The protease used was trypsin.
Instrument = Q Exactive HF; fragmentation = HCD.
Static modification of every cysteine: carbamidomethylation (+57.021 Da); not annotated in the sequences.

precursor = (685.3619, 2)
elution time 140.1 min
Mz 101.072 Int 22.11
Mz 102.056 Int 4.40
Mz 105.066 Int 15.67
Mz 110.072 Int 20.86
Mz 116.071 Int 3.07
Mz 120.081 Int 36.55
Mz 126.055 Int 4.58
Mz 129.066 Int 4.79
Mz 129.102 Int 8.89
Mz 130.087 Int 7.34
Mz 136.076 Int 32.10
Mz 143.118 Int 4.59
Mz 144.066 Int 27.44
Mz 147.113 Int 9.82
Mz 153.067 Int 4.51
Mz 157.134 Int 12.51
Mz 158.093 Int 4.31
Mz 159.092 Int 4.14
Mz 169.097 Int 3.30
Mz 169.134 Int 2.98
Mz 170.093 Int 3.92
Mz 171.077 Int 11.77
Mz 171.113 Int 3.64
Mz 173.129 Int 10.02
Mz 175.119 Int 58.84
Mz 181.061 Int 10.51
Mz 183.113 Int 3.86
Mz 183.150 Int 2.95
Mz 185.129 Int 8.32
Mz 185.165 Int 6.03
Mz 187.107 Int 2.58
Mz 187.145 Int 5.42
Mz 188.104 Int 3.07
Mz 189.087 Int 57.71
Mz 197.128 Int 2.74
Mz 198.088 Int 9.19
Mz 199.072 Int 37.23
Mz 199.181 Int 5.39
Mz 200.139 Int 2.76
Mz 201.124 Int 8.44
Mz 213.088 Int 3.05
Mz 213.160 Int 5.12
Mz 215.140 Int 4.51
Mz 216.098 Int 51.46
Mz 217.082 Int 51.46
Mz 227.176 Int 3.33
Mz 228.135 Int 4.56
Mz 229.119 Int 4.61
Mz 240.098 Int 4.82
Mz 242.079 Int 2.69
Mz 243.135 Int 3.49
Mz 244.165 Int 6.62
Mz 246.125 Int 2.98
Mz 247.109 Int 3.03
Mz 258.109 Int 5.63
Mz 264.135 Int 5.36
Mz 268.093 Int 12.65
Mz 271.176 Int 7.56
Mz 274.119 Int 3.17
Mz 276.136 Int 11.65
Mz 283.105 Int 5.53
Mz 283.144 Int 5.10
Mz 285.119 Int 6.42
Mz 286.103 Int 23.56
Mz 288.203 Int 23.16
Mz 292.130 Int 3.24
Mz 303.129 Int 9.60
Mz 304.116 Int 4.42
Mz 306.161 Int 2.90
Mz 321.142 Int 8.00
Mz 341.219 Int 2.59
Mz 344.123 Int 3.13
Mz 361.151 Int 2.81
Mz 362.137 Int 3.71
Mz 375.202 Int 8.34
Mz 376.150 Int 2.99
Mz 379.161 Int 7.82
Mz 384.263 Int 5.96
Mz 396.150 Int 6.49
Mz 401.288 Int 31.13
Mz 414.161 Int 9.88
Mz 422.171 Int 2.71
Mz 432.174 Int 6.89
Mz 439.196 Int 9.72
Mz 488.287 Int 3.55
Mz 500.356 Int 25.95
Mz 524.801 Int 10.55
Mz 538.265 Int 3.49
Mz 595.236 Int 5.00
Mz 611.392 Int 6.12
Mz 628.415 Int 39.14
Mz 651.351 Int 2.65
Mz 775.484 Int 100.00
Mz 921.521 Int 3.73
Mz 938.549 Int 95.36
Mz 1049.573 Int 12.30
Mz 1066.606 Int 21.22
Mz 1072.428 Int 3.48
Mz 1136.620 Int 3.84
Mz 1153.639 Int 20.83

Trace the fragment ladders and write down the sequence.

A precursor at m/z 685.3619 with charge 2+ means a neutral mass of 1368.709 Da.

y ladder (C-terminus first), start = water + proton (19.018):
y1 175.119: +156.101 = R
y2 288.203: +113.084 = L/I
y3 401.288: +113.085 = L/I
y4 500.356: +99.068 = V
y5 628.415: +128.059 = Q
y6 775.484: +147.069 = F
y7 938.549: +163.065 = Y
y8 1066.606: +128.057 = Q
y9 1153.639: +87.033 = S
The gap from the last y ion to the whole peptide (MH+) is 216.08, which corresponds to maybe D + T, or E + S; order not shown

b ions: N-terminus first, starting mass one proton (1.007):
b2 217.082: +216.075 = maybe D + T, or E + S; order not shown
b3 304.116: +87.034 = S
b4 432.174: +128.058 = Q
b5 595.236: +163.062 = Y

The steps fix [216.075]SQYFQVLLR, where a mass stands for residues that they leave open. Mass does not tell L from I, so L stands for either.

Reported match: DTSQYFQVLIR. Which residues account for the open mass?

216.075: DT, 216.075 by calculation
Its calculated mass is 1368.704 Da, and the precursor gives 1368.709.

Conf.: 0.99
Ion assignments: [(775.484, "y6"), (938.549, "y7"), (175.119, "y1"), (189.087, "a2"), (216.098, "SQ internal"), (217.082, "b2"), (628.415, "y5"), (199.072, "b2-H2O"), (120.081, "imm. F"), (136.076, "imm. Y"), (401.288, "y3"), (500.356, "y4"), (286.103, "b3-H2O"), (288.203, "y2"), (101.072, "imm. Q"), (1066.606, "y8"), (1153.639, "y9"), (1049.573, "y8-NH3"), (276.136, "FQ internal"), (414.161, "b4-H2O"), (439.196, "QYF internal"), (198.088, "SQ-H2O internal"), (375.202, "FQV internal"), (379.161, "SQY internal"), (271.176, "y2-NH3"), (432.174, "b4"), (611.392, "y5-NH3"), (185.165, "VL-CO internal"), (384.263, "y3-NH3"), (199.181, "LI-CO internal"), (264.135, "QY-CO internal"), (213.160, "VL internal"), (595.236, "b5"), (228.135, "QV internal"), (304.116, "b3"), (158.093, "y1-NH3"), (1136.620, "y9-NH3"), (921.521, "y7-NH3"), (488.287, "FQVL internal"), (538.265, "YFQV internal"), (227.176, "LI internal"), (292.130, "QY internal"), (188.104, "SQ-CO internal"), (361.151, "SQY-H2O internal"), (200.139, "QV-CO internal"), (341.219, "QVL internal")]